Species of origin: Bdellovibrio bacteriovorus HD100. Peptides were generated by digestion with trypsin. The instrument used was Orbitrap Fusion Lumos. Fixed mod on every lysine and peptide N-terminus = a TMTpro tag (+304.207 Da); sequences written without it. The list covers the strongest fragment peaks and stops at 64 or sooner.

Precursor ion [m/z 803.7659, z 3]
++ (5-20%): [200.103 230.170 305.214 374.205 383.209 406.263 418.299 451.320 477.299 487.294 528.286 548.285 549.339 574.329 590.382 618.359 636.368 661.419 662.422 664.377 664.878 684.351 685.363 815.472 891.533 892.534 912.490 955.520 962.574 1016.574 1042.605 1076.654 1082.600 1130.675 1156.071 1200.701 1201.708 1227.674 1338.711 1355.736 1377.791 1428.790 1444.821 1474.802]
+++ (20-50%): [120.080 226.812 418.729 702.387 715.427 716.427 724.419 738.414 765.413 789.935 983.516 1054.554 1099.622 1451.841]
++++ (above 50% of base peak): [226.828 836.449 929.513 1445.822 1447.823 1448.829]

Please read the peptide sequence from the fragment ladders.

The precursor m/z of 803.7659 at charge 3+ translates to a neutral mass of 2408.276 Da.

Here is the y series, read from the C-terminus and starting from water plus a proton (19.018):
y 487.294: +468.276 = a gap that this step does not resolve
y 574.329: +87.035 = S
y 702.387: +128.058 = Q
y 815.472: +113.085 = L/I
y 929.513: +114.041 = N
y 1042.605: +113.092 = L/I
y 1099.622: +57.017 = G
y 1227.674: +128.052 = Q
y 1355.736: +128.062 = Q
Last y ion to whole peptide (MH+): 1053.55 = a gap that this step does not resolve

Beginning at a proton (1.007), read the b ions from the N-terminus:
b1 418.299: +417.292 = L/I with the terminal +304.21
b2 549.339: +131.040 = M
b3 636.368: +87.029 = S
b4 765.413: +129.045 = E
b5 836.449: +71.036 = A
b6 983.516: +147.067 = F
b7 1054.554: +71.038 = A

The steps fix LMSEAFAQQGLNLQS[468.276 Da], where a mass stands for residues that they leave open. Leu and Ile weigh the same, so both are written L.

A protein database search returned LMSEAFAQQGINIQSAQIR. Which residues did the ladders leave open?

468.276 Da is AQIR, whose residues add up to 468.281.
Calculated mass 2408.281 Da; observed 2408.276 Da.

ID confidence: 99%
What each peak is:
y4	487.294
y5	574.329
y6	702.387
y7	815.472
y8	929.513
y9	1042.605
y10	1099.622
y11	1227.674
y12	1355.736
b1	418.299
b2	549.339
b3	636.368
b4	765.413
b5	836.449
b6	983.516
b7	1054.554
y6-NH3	685.363
y8-NH3	912.490
y10-NH3	1082.600
y12-NH3	1338.711
b3-H2O	618.359
a6	955.520
AQ internal	200.103
F immonium	120.080
intact tag	305.214